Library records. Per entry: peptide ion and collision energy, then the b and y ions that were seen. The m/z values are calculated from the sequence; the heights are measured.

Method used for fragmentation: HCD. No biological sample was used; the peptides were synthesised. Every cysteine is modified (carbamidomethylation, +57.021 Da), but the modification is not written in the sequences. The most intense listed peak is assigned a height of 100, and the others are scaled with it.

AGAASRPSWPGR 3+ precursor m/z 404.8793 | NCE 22
mz: 129.066, i: 16, ion: b(2)
mz: 165.100, i: 2, ion: y(3)^2
mz: 175.119, i: 1, ion: y(1)
mz: 200.103, i: 9, ion: b(3)
mz: 232.140, i: 1, ion: y(2)
mz: 257.640, i: 1, ion: b(6)^2
mz: 258.140, i: 1, ion: y(4)^2
mz: 271.140, i: 2, ion: b(4)
mz: 329.193, i: 7, ion: y(3)
mz: 349.683, i: 1, ion: b(8)^2
mz: 350.182, i: 1, ion: y(6)^2
mz: 358.172, i: 1, ion: b(5)
mz: 428.233, i: 2, ion: y(7)^2
mz: 442.722, i: 1, ion: b(9)^2
mz: 471.749, i: 35, ion: y(8)^2
mz: 507.267, i: 68, ion: y(9)^2
mz: 514.273, i: 1, ion: b(6)
mz: 515.273, i: 1, ion: y(4)
mz: 519.759, i: 1, ion: b(11)^2
mz: 542.786, i: 72, ion: y(10)^2
mz: 571.297, i: 100, ion: y(11)^2
mz: 602.305, i: 1, ion: y(5)
mz: 698.358, i: 1, ion: b(8)
mz: 699.357, i: 2, ion: y(6)
mz: 884.437, i: 1, ion: b(9)

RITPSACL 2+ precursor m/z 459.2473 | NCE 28
mz: 132.102, i: 28, ion: y(1)
mz: 234.650, i: 1, ion: b(4)^2
mz: 270.192, i: 3, ion: b(2)
mz: 278.166, i: 2, ion: b(5)^2
mz: 292.133, i: 35, ion: y(2)
mz: 313.685, i: 2, ion: b(6)^2
mz: 363.170, i: 2, ion: y(3)
mz: 371.240, i: 19, ion: b(3)
mz: 393.700, i: 1, ion: b(7)^2
mz: 547.254, i: 5, ion: y(5)
mz: 555.325, i: 31, ion: b(5)
mz: 626.362, i: 100, ion: b(6)
mz: 786.393, i: 35, ion: b(7)

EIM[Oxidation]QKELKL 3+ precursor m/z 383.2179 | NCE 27
mz: 132.102, i: 32, ion: y(1)
mz: 187.144, i: 1, ion: y(3)^2
mz: 243.134, i: 3, ion: b(2)
mz: 260.197, i: 41, ion: y(2)
mz: 315.713, i: 18, ion: y(5)^2
mz: 373.281, i: 23, ion: y(3)
mz: 379.742, i: 9, ion: y(6)^2
mz: 453.260, i: 100, ion: y(7)^2
mz: 502.324, i: 20, ion: y(4)
mz: 508.776, i: 7, ion: b(8)^2
mz: 509.802, i: 10, ion: y(8)^2
mz: 630.419, i: 9, ion: y(5)
mz: 646.323, i: 18, ion: b(5)
mz: 758.477, i: 2, ion: y(6)
mz: 905.512, i: 1, ion: y(7)

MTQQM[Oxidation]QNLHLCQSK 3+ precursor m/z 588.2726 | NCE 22
mz: 147.113, i: 7, ion: y(1)
mz: 233.095, i: 32, ion: b(2)
mz: 361.154, i: 4, ion: b(3)
mz: 386.692, i: 3, ion: y(6)^2
mz: 489.213, i: 4, ion: b(4)
mz: 500.256, i: 8, ion: y(8)^2
mz: 522.234, i: 4, ion: y(4)
mz: 564.285, i: 15, ion: y(9)^2
mz: 635.318, i: 4, ion: y(5)
mz: 637.803, i: 40, ion: y(10)^2
mz: 701.832, i: 65, ion: y(11)^2
mz: 765.861, i: 100, ion: y(12)^2
mz: 816.385, i: 65, ion: y(13)^2

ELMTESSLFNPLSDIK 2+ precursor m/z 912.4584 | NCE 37
mz: 147.113, i: 15, ion: y(1)
mz: 243.134, i: 67, ion: b(2)
mz: 260.197, i: 29, ion: y(2)
mz: 374.174, i: 5, ion: b(3)
mz: 375.224, i: 12, ion: y(3)
mz: 462.256, i: 31, ion: y(4)
mz: 672.393, i: 100, ion: y(6)
mz: 786.436, i: 25, ion: y(7)
mz: 933.504, i: 26, ion: y(8)
mz: 1046.588, i: 6, ion: y(9)
mz: 1133.620, i: 14, ion: y(10)
mz: 1220.652, i: 15, ion: y(11)
mz: 1349.695, i: 11, ion: y(12)
mz: 1450.742, i: 9, ion: y(13)

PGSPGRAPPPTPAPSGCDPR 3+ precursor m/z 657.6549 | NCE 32
mz: 155.081, i: 7, ion: b(2)
mz: 175.119, i: 4, ion: y(1)
mz: 242.114, i: 8, ion: b(3)
mz: 272.172, i: 100, ion: y(2)
mz: 312.167, i: 2, ion: b(7)^2
mz: 360.693, i: 13, ion: b(8)^2
mz: 394.671, i: 12, ion: y(7)^2
mz: 409.219, i: 19, ion: b(9)^2
mz: 430.190, i: 1, ion: y(8)^2
mz: 457.746, i: 7, ion: b(10)^2
mz: 478.716, i: 5, ion: y(9)^2
mz: 508.270, i: 10, ion: b(11)^2
mz: 552.289, i: 2, ion: b(6)
mz: 556.796, i: 2, ion: b(12)^2
mz: 592.315, i: 3, ion: b(13)^2
mz: 604.251, i: 3, ion: y(5)
mz: 623.326, i: 7, ion: b(7)
mz: 626.293, i: 1, ion: y(12)^2
mz: 691.283, i: 4, ion: y(6)
mz: 720.379, i: 3, ion: b(8)
mz: 788.336, i: 33, ion: y(7)
mz: 817.432, i: 2, ion: b(9)
mz: 859.373, i: 6, ion: y(8)
mz: 865.426, i: 5, ion: y(17)^2
mz: 937.452, i: 2, ion: y(19)^2
mz: 956.425, i: 23, ion: y(9)
mz: 1015.532, i: 16, ion: b(11)
mz: 1057.473, i: 2, ion: y(10)
mz: 1154.526, i: 3, ion: y(11)
mz: 1183.622, i: 4, ion: b(13)

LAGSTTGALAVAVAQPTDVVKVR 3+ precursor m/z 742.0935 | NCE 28
mz: 175.119, i: 6, ion: y(1)
mz: 185.128, i: 59, ion: b(2)
mz: 242.150, i: 21, ion: b(3)
mz: 274.187, i: 3, ion: y(2)
mz: 329.182, i: 8, ion: b(4)
mz: 402.282, i: 6, ion: y(3)
mz: 457.277, i: 30, ion: y(8)^2
mz: 521.306, i: 4, ion: y(9)^2
mz: 531.277, i: 3, ion: b(6)
mz: 556.825, i: 13, ion: y(10)^2
mz: 588.299, i: 4, ion: b(7)
mz: 600.419, i: 6, ion: y(5)
mz: 606.359, i: 6, ion: y(11)^2
mz: 641.878, i: 14, ion: y(12)^2
mz: 659.336, i: 9, ion: b(8)
mz: 691.412, i: 11, ion: y(13)^2
mz: 715.446, i: 3, ion: y(6)
mz: 726.930, i: 17, ion: y(14)^2
mz: 772.420, i: 8, ion: b(9)
mz: 783.472, i: 16, ion: y(15)^2
mz: 818.991, i: 6, ion: y(16)^2
mz: 843.457, i: 8, ion: b(10)
mz: 847.502, i: 43, ion: y(17)^2
mz: 898.025, i: 40, ion: y(18)^2
mz: 913.547, i: 97, ion: y(8)
mz: 942.525, i: 7, ion: b(11)
mz: 948.549, i: 31, ion: y(19)^2
mz: 992.065, i: 13, ion: y(20)^2
mz: 1013.563, i: 16, ion: b(12)
mz: 1020.576, i: 100, ion: y(21)^2
mz: 1025.581, i: 4, ion: b(22)^2
mz: 1041.605, i: 26, ion: y(9)
mz: 1056.095, i: 31, ion: y(22)^2
mz: 1112.631, i: 36, ion: b(13)
mz: 1112.642, i: 36, ion: y(10)
mz: 1211.711, i: 10, ion: y(11)
mz: 1282.748, i: 18, ion: y(12)
mz: 1381.816, i: 9, ion: y(13)
mz: 1452.853, i: 6, ion: y(14)

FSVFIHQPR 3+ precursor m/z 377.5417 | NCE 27
mz: 175.119, i: 9, ion: y(1)
mz: 235.108, i: 12, ion: b(2)
mz: 269.148, i: 60, ion: y(4)^2
mz: 272.172, i: 29, ion: y(2)
mz: 325.690, i: 26, ion: y(5)^2
mz: 334.176, i: 25, ion: b(3)
mz: 399.224, i: 58, ion: y(6)^2
mz: 400.230, i: 43, ion: y(3)
mz: 448.759, i: 21, ion: y(7)^2
mz: 492.275, i: 34, ion: y(8)^2
mz: 537.289, i: 100, ion: y(4)
mz: 650.373, i: 42, ion: y(5)
mz: 797.442, i: 39, ion: y(6)

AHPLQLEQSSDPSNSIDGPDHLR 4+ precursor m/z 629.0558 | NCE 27
mz: 175.119, i: 4, ion: y(1)
mz: 209.103, i: 22, ion: b(2)
mz: 274.153, i: 6, ion: b(5)^2
mz: 288.203, i: 1, ion: y(2)
mz: 319.174, i: 1, ion: y(5)^2
mz: 330.695, i: 8, ion: b(6)^2
mz: 347.685, i: 10, ion: y(6)^2
mz: 395.216, i: 16, ion: b(7)^2
mz: 405.199, i: 4, ion: y(7)^2
mz: 419.240, i: 4, ion: b(4)
mz: 425.262, i: 6, ion: y(3)
mz: 436.549, i: 21, ion: y(12)^3
mz: 459.246, i: 8, ion: b(8)^2
mz: 502.762, i: 7, ion: b(9)^2
mz: 505.257, i: 2, ion: y(9)^2
mz: 532.913, i: 1, ion: y(15)^3
mz: 547.299, i: 35, ion: b(5)
mz: 562.278, i: 5, ion: y(10)^2
mz: 575.599, i: 3, ion: y(16)^3
mz: 603.791, i: 1, ion: b(11)^2
mz: 605.794, i: 7, ion: y(11)^2
mz: 637.342, i: 5, ion: y(5)
mz: 654.321, i: 100, ion: y(12)^2
mz: 660.383, i: 35, ion: b(6)
mz: 694.363, i: 30, ion: y(6)
mz: 711.834, i: 18, ion: y(13)^2
mz: 755.350, i: 25, ion: y(14)^2
mz: 769.040, i: 3, ion: y(21)^3
mz: 789.425, i: 25, ion: b(7)
mz: 796.371, i: 5, ion: b(15)^2
mz: 798.866, i: 39, ion: y(15)^2
mz: 809.390, i: 23, ion: y(7)
mz: 862.895, i: 17, ion: y(16)^2
mz: 917.484, i: 9, ion: b(8)
mz: 922.474, i: 6, ion: y(8)
mz: 927.417, i: 3, ion: y(17)^2
mz: 1009.506, i: 6, ion: y(9)
mz: 1123.549, i: 3, ion: y(10)
mz: 1206.575, i: 4, ion: b(11)
mz: 1210.581, i: 2, ion: y(11)
mz: 1307.634, i: 5, ion: y(12)

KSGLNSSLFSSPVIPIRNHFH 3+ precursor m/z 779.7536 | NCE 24
mz: 156.077, i: 100, ion: y(1)
mz: 216.134, i: 5, ion: b(2)
mz: 303.145, i: 13, ion: y(2)
mz: 386.240, i: 5, ion: b(4)
mz: 460.746, i: 26, ion: y(7)^2
mz: 517.288, i: 8, ion: y(8)^2
mz: 554.785, i: 5, ion: b(11)^2
mz: 603.312, i: 7, ion: b(12)^2
mz: 615.349, i: 18, ion: y(10)^2
mz: 652.846, i: 13, ion: b(13)^2
mz: 658.865, i: 6, ion: y(11)^2
mz: 702.381, i: 10, ion: y(12)^2
mz: 709.388, i: 8, ion: b(14)^2
mz: 775.915, i: 15, ion: y(13)^2
mz: 787.431, i: 5, ion: b(8)
mz: 919.489, i: 6, ion: y(16)^2
mz: 920.485, i: 66, ion: y(7)
mz: 976.510, i: 8, ion: y(17)^2
mz: 1018.058, i: 15, ion: b(19)^2
mz: 1033.569, i: 10, ion: y(8)
mz: 1061.563, i: 9, ion: y(19)^2
mz: 1091.592, i: 65, ion: b(20)^2
mz: 1105.079, i: 20, ion: y(20)^2
mz: 1108.563, i: 12, ion: b(11)
mz: 1304.684, i: 8, ion: b(13)